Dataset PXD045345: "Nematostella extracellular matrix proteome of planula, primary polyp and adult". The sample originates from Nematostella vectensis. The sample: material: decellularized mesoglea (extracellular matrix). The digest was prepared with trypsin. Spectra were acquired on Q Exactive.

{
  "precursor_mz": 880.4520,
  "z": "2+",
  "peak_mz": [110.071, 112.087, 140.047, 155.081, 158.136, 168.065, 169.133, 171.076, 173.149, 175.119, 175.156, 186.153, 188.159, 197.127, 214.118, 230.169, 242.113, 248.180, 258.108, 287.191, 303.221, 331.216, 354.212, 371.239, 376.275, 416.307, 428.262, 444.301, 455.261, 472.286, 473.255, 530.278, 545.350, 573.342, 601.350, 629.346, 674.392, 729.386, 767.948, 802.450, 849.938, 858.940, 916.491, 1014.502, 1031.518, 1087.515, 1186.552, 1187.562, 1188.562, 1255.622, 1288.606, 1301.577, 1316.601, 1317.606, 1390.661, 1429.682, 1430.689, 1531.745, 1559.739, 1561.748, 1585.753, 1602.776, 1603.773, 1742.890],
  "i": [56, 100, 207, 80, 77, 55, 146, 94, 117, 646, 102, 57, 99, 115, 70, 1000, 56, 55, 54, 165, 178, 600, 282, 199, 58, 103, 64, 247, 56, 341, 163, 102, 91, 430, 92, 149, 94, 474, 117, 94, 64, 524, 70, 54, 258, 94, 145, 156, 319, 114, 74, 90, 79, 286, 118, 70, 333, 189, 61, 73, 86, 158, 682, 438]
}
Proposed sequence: [TMT6plex]-TIETQNDQETPVR [0.99]
Modified residues: a TMT 6/10/11-plex tag on the N-terminus | Molecular formula: C70[13C]4H123N20[15N]O28 | Calculated mass: 1758.8951 Da | Precursor error: -3.2 ppm | Explained intensity: 48% | Cleavages seen: 10 of 12 | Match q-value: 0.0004 | Species: Nematostella vectensis | Precursor neutral mass: 1758.889 Da | Residues whose order the peaks leave open: Q8-E9, P11-V12
Interpreted peaks: 230.169 cleaved tag; 175.119 y1; 331.216 b1; 729.386 y6; 573.342 b3; 472.286 y4; 354.212 y3-NH3; 1031.518 b7; 444.301 b2; 371.239 y3; 303.221 a1; 1187.562 y10; 416.307 a2; 112.087 imm(R-NH3); 802.450 b5; 674.392 b4; 545.350 a3; 1316.601 y11; 1288.606 b9; 1429.682 y12; 916.491 b6; 455.261 y4-NH3